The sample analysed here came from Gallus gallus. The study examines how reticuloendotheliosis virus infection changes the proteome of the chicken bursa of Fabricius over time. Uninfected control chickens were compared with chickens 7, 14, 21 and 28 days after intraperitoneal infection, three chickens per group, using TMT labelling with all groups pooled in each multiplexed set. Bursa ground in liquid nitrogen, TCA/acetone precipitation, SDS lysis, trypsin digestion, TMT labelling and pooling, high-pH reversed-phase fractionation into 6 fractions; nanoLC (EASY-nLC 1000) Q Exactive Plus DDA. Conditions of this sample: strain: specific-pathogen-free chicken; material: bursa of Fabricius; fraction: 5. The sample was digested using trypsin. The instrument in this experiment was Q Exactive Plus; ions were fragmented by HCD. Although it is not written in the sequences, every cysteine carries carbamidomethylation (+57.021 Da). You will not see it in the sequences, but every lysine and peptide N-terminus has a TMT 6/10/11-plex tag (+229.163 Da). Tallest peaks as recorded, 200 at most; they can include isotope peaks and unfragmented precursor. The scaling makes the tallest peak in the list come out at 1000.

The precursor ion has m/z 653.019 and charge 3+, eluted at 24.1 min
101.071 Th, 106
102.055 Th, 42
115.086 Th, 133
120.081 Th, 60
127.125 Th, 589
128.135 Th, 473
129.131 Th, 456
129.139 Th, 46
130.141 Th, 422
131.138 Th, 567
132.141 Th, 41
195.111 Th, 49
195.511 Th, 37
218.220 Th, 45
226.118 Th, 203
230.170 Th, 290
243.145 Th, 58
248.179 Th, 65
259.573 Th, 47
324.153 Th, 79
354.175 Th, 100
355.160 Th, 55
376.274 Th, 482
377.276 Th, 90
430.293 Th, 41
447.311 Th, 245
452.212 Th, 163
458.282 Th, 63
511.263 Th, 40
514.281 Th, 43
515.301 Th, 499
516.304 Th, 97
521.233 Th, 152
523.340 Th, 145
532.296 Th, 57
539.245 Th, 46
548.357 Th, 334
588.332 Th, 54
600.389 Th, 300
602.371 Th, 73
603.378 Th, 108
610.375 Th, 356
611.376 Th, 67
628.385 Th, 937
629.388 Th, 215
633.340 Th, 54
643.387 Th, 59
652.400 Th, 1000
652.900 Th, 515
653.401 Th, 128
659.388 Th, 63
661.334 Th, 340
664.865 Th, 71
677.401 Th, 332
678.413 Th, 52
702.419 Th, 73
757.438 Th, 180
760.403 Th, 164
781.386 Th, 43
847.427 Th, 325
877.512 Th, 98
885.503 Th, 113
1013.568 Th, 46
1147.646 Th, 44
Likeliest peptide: TNSEVSPQQFSFK
How sure: 99%
Not ruled out: none
Modifications: only the fixed ones | Cleavages seen: 10 of 12 | Protein match: E3 SUMO-protein ligase RanBP2 (LOC776067, A0A8V0YKW9) | Taxon: Gallus gallus
Annotated peaks: 101.071 (imm Q), 102.055 (imm E), 120.081 (imm F), 127.125 (tag reporter), 128.135 (tag reporter), 129.131 (tag reporter), 129.139 (tag reporter), 130.141 (tag reporter), 131.138 (tag reporter), 132.141 (tag reporter M+1), 230.170 (tag ion), 354.175 (int PQQ), 376.274 (y1), 377.276 (y1 M+1), 514.281 (b3-H2O), 523.340 (y2), 532.296 (b3), 610.375 (y3), 611.376 (y3 M+1), 633.340 (a4), 661.334 (b4), 757.438 (y4), 760.403 (b5), 847.427 (b6), 885.503 (y5), 1013.568 (y6)